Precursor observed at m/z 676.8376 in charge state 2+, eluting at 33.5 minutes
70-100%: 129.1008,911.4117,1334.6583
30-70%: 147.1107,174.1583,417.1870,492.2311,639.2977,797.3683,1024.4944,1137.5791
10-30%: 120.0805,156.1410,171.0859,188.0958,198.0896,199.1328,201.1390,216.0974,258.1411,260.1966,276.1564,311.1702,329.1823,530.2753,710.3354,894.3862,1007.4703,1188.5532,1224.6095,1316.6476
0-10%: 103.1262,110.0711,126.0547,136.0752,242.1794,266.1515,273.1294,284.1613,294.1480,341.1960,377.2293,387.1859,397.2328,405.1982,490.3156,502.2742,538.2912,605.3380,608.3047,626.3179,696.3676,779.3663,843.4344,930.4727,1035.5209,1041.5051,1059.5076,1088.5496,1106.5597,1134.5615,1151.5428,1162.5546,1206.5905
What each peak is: y8 at 911.4117; y1-H2O at 129.1008; y7 at 797.3683; y9 at 1024.4944; y4 at 492.2311; y10 at 1137.5791; y5 at 639.2977; y1 at 147.1107; y6 at 710.3354; y8-NH3 at 894.3862; b3-H2O at 311.1702; b2 at 216.0974; b2-H2O at 198.0896; b3 at 329.1823; y2 at 276.1564; y11 at 1224.6095; imm. F at 120.0805; y9-NH3 at 1007.4703; b11-H2O at 1188.5532; b10-H2O at 1059.5076; b7-H2O at 696.3676; b8-H2O at 843.4344; y3-H2O at 387.1859; b6-NH3 at 626.3179; y3 at 405.1982; y11-H2O at 1206.5905; b9-H2O at 930.4727
Proposed peptides:
1. QSLLNSAFSEEK, 0.99
Modified residues: none; Elemental formula: C58H93N15O22; Precursor mass error: -1.0 ppm; Explained intensity: 61%; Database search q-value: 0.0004; Residues the ladder does not order: none

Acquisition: The digesting enzyme was trypsin.